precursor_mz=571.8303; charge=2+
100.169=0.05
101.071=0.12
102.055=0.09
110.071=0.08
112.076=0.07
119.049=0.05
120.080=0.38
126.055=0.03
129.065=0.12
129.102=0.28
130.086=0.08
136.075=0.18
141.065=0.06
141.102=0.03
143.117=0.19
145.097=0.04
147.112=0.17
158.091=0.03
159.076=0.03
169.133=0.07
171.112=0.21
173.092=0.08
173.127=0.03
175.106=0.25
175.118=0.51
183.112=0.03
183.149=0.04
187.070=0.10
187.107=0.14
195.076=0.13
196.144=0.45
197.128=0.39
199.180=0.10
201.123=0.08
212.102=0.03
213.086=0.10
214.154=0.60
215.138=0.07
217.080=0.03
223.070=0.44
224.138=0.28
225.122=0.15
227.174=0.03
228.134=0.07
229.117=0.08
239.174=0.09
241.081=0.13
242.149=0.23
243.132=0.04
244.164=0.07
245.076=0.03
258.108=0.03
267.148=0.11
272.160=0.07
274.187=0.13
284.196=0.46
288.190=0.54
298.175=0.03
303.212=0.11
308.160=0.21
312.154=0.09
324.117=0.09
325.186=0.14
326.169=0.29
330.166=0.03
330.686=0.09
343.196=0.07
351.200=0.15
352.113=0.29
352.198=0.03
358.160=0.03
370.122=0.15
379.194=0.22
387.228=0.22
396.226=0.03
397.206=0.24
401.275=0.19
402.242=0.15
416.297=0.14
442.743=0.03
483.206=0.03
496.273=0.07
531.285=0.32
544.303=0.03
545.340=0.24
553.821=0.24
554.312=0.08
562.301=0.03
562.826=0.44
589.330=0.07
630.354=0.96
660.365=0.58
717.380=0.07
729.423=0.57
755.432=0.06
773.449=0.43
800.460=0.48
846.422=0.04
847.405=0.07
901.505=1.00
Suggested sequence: QLTAVVEQVR, confident, 99%
PTMs: none | Formula: C49H87N15O16 | Mass error: +0.5 ppm | Protein match: RING finger protein 17 (snd1, Q54WH0) | Species: Dictyostelium discoideum | Precursor neutral mass: 1141.646 Da | Order not fixed by the main ion series: Q1-L2
Peak assignments: 175.118 y1 | 274.187 y2 | 402.242 y3 | 531.285 y4 | 630.354 y5 | 729.423 y6 | 800.460 y7 | 901.505 y8 | 242.149 b2 | 343.196 b3 | 158.091 y1-NH3 | 442.743 y8-NH3++ | 224.138 b2-H2O | 225.122 b2-NH3 | 325.186 b3-H2O | 326.169 b3-NH3 | 396.226 b4-H2O | 397.206 b4-NH3 | 496.273 b5-NH3 | 101.071 a1 | 214.154 a2 | 562.826 prec-H2O++ | 272.160 internal TAV | 102.055 E immonium

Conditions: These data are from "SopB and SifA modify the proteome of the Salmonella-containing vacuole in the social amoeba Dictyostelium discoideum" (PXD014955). The study covers Dictyostelium discoideum and Salmonella enterica subsp. enterica serovar Typhimurium str. 14028S. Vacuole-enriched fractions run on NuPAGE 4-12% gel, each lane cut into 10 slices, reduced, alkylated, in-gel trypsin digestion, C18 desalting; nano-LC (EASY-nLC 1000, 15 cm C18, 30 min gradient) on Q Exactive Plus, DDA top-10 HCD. Sample details: fraction: gel slice 3. The digesting enzyme was trypsin. Fragmentation mode: HCD.